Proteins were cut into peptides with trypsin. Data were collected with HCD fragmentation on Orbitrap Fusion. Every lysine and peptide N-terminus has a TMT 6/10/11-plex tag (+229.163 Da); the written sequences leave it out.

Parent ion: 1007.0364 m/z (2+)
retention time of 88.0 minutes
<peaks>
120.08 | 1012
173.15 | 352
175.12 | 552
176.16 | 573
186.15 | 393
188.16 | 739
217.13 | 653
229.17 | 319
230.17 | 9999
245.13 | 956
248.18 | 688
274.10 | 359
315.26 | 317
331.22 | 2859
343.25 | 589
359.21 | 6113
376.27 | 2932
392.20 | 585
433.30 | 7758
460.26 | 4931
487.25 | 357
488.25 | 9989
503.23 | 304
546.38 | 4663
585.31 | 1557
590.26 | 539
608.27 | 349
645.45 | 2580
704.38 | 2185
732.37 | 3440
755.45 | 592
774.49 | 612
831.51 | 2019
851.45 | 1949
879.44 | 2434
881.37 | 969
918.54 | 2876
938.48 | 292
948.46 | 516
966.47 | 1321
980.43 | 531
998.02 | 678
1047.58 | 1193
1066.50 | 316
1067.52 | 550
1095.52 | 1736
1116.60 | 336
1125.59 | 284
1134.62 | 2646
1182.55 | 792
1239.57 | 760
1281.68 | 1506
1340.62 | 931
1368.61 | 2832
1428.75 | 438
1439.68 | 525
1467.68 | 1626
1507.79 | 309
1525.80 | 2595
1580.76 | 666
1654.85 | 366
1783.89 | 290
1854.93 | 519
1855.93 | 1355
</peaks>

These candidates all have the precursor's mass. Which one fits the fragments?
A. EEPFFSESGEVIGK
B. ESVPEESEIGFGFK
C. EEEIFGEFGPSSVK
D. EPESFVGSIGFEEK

A; EEPFFSESGEVIGK. Matched b and y ions stand at 25 for A, 3 for B, 5 for C and 5 for D.

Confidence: 0.90
Identified fragments: 376.27 = y1+, 433.30 = y2+, 546.38 = y3+, 645.45 = y4+, 774.49 = y5+, 831.51 = y6+, 918.54 = y7+, 1047.58 = y8+, 1134.62 = y9+, 1281.68 = y10+, 1428.75 = y11+, 1525.80 = y12+, 1654.85 = y13+, 359.21 = b1+, 488.25 = b2+, 585.31 = b3+, 732.37 = b4+, 879.44 = b5+, 966.47 = b6+, 1095.52 = b7+, 1182.55 = b8+, 1239.57 = b9+, 1368.61 = b10+, 1467.68 = b11+, 1580.76 = b12+, 1116.60 = y9-H2O+, 1507.79 = y12-H2O+, 948.46 = b6-H2O+, 331.22 = a1+, 460.26 = a2+, 704.38 = a4+, 851.45 = a5+, 938.48 = a6+, 1067.52 = a7+, 1340.62 = a10+, 1439.68 = a11+, 998.02 = p-H2O++, 217.13 = internal PF-CO, 245.13 = internal PF, 274.10 = internal ESG, 392.20 = internal PFF, 608.27 = internal PFFSE, 120.08 = immonium F, 230.17 = cleaved tag